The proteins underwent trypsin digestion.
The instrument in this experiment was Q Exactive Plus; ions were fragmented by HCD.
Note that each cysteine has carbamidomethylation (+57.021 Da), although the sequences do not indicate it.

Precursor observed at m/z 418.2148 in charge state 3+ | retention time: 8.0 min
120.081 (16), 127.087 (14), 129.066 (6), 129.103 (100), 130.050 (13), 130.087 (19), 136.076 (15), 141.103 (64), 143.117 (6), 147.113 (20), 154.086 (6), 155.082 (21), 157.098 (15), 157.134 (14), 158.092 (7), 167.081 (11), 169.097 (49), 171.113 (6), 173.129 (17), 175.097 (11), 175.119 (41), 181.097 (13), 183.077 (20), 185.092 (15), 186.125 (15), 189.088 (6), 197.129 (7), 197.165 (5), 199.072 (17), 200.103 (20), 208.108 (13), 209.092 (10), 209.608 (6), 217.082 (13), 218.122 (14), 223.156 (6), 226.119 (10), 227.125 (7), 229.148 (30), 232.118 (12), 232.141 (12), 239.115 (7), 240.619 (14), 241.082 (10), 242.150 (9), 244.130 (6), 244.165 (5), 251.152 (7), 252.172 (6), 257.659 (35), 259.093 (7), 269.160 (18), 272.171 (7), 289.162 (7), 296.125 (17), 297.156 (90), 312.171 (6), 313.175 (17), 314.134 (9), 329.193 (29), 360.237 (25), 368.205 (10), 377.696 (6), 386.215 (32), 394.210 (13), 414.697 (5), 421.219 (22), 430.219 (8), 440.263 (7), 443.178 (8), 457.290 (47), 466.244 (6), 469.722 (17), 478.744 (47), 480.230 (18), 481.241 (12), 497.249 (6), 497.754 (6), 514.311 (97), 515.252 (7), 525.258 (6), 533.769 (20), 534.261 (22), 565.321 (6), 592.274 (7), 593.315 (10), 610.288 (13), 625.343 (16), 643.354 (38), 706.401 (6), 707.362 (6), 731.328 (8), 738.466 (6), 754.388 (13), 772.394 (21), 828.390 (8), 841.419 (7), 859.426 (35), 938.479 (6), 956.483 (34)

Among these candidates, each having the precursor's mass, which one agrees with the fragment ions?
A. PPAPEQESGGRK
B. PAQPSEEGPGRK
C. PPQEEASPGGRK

Best fit: B
The number of matched b and y ions is 2 for A, 17 for B and 4 for C.

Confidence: 0.99
Peak annotations: 127.087 -> int(GP-CO), 129.103 -> y1-H2O, 130.087 -> y1-NH3, 141.103 -> a2, 147.113 -> y1, 155.082 -> int(GP), 157.098 -> int(PS-CO), 167.081 -> int(PS-H2O), 169.097 -> b2, 185.092 -> int(PS), 189.088 -> int(SE-CO), 199.072 -> int(SE-H2O), 200.103 -> int(AQ), 217.082 -> int(SE), 226.119 -> int(QP), 229.148 -> y4²⁺, 241.082 -> int(EE-H2O), 257.659 -> y5²⁺, 259.093 -> int(EE), 269.160 -> a3, 296.125 -> int(PSE-H2O), 297.156 -> b3, 313.175 -> y6-H2O²⁺, 314.134 -> int(PSE), 360.237 -> y3, 368.205 -> int(GPGR), 377.696 -> y7-H2O²⁺, 394.210 -> b4, 430.219 -> y8²⁺, 440.263 -> y4-NH3, 443.178 -> int(PSEE), 457.290 -> y4, 478.744 -> y9²⁺, 481.241 -> b5, 514.311 -> y5, 533.769 -> y10-H2O²⁺, 534.261 -> y10-NH3²⁺, 592.274 -> b6-H2O, 610.288 -> b6, 625.343 -> y6-H2O, 643.354 -> y6, 754.388 -> y7-H2O, 772.394 -> y7, 841.419 -> y8-H2O, 859.426 -> y8, 938.479 -> y9-H2O, 956.483 -> y9